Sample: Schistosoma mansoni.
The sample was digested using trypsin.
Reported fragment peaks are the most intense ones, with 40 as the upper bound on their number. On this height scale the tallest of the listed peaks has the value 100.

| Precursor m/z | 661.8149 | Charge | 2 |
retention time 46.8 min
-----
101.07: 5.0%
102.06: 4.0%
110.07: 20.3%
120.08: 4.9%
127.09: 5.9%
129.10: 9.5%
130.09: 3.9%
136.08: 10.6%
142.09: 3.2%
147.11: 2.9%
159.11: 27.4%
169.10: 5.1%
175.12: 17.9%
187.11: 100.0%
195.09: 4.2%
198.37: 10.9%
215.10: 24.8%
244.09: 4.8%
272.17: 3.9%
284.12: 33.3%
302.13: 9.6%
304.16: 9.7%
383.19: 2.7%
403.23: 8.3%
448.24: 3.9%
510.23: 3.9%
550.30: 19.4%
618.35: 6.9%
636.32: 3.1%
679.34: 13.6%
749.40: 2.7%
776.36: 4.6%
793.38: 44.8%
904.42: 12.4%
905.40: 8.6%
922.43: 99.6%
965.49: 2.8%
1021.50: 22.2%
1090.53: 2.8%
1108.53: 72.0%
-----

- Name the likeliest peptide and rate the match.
  DVSVENEFVER (confident)

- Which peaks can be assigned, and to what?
  175.12 is y1, 304.16 is y2, 403.23 is y3, 550.30 is y4, 679.34 is y5, 793.38 is y6, 922.43 is y7, 1021.50 is y8, 1108.53 is y9, 215.10 is b2, 302.13 is b3, 776.36 is y6-NH3, 904.42 is y7-H2O, 905.40 is y7-NH3, 284.12 is b3-H2O, 383.19 is b4-H2O, 187.11 is a2, 244.09 is EN internal, 102.06 is Imm-E, 120.08 is Imm-F

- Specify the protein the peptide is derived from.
  Sortingnexin-related (A0A5K4EDT8), residues 137 to 147; the same sequence is also encoded elsewhere (other genes: 1).